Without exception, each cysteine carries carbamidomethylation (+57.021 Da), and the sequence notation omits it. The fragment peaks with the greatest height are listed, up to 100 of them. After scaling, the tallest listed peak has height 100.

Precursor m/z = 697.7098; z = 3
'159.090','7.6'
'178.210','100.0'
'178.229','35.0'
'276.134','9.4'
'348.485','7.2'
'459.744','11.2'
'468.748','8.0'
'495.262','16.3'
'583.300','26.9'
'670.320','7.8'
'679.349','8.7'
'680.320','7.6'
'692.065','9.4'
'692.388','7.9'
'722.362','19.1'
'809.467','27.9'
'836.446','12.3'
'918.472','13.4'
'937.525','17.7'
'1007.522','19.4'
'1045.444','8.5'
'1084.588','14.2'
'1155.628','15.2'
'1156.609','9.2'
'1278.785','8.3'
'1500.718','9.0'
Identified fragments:
- y4, 583.30
- y6 +LL, 809.47
- y7 +Q, 937.53
- y8 +F, 1084.59
- y9 +A, 1155.63
- b6, 722.36
- b8++ +LT, 468.75
- b9 +A, 1007.52
- y5-NH3, 679.35
- b8-H2O, 918.47
- b8-H2O++, 459.74
- b9-H2O++, 495.26
- int. FQ, 276.13
- immonium W, 159.09
Best match: HLNTQQLTAFQLLFAW[+3.9949]R
Probability: 0.35
Could also be: other (prob. 0.65)
Precursor neutral mass: 2090.108 Da

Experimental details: Sample organism: Homo sapiens. Experimental condition: strain: HEK293T; material: cells; genotype: mysterin RING finger mutant (H4014N) overexpression; extract: K-ε-GG ubiquitin remnant peptide enrichment. Digestion of the proteins employed trypsin. The fragmentation method was HCD, and the measurements were made on Orbitrap Fusion Lumos.